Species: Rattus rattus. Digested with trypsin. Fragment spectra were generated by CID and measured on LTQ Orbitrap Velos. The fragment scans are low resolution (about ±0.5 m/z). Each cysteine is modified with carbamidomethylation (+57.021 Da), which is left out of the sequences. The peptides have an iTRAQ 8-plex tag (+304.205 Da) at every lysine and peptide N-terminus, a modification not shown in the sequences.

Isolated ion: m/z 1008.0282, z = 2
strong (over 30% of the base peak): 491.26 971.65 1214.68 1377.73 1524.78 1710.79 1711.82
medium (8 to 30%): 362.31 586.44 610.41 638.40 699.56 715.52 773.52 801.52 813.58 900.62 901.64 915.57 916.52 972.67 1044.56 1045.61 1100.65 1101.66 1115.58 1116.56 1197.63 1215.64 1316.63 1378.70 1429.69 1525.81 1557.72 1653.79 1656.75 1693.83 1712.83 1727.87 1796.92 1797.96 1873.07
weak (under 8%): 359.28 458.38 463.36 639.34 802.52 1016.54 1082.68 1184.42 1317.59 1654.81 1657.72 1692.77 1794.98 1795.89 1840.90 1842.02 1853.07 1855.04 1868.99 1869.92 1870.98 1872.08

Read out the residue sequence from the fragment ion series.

Since the precursor at m/z 1008.0282 has charge 2+, its neutral mass is 2014.042 Da.

y fragments, read from the C-terminus, starting with one water and one proton (19.018):
y? 359.28: +340.26 = an unassigned stretch
y? 458.38: +99.10 = V
y? 586.44: +128.06 = Q
y? 699.56: +113.12 = L/I
y? 813.58: +114.02 = N
y? 900.62: +87.04 = S
y? 971.65: +71.03 = A
y? 1100.65: +129.00 = E
y? 1214.68: +114.03 = N
y? 1377.73: +163.05 = Y
y? 1524.78: +147.05 = F
y? 1653.79: +129.01 = E
End of the y ladder to MH+: 361.26 = G with the terminal +304.21

Take a proton (1.007) as the start and read the b series from the N-terminus:
b1 362.31: +361.30 = G with the terminal +304.21
b2 491.26: +128.95 = E
b3 638.40: +147.14 = F
b4 801.52: +163.12 = Y
b5 915.57: +114.05 = N
b6 1044.56: +128.99 = E
b7 1115.58: +71.02 = A
b9 1316.63: +201.05 = a gap (could be N + S, in either order)
b10 1429.69: +113.06 = L/I
b11 1557.72: +128.03 = Q
b12 1656.75: +99.03 = V
b13 1727.87: +71.12 = A
b14 1840.90: +113.03 = L/I
What remains between the final b ion and the whole peptide (MH+, less water)? 156.14 = R

The peptide matched here is GEFYNEASNLQVAIR; its mass is calculated as 2014.043 Da. The ladders do not distinguish L from I.

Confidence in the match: 99%
Peak labels: b(13)-NH3 1710.79, b(13)-NH3 M+1 1711.82, y(11) 1214.68, y(9) 971.65, y(13) 1524.78, b(2) 491.26, y(12) 1377.73, b(6) 1044.56, y(13) M+1 1525.81, y(12) M+1 1378.70, y(8) 900.62, b(5) 915.57, b(4) 801.52, y(10) 1100.65, b(3) 638.40, y(9) M+1 972.67, y(11) M+1 1215.64, b(7) 1115.58, y(14) 1653.79, b(1) 362.31, a(4) 773.52, y(10) M+1 1101.66, y(7) 813.58, a(3) 610.41, b(5) M+1 916.52, b(9) 1316.63, b(11) 1557.72, y(8) M+1 901.64, y(6) 699.56, b(6) M+1 1045.61, b(12) 1656.75, y(11)-NH3 1197.63, b(13) 1727.87, y(5) 586.44, b(10) 1429.69, b(7) M+1 1116.56, y(3) 359.28, y(14) M+1 1654.81, b(14) 1840.90, a(2) 463.36, b(9) M+1 1317.59, b(12) M+1 1657.72, b(14) M+1 1842.02, y(10)-H2O 1082.68, a(6) 1016.54, b(3) M+1 639.34, b(4) M+1 802.52, y(4) 458.38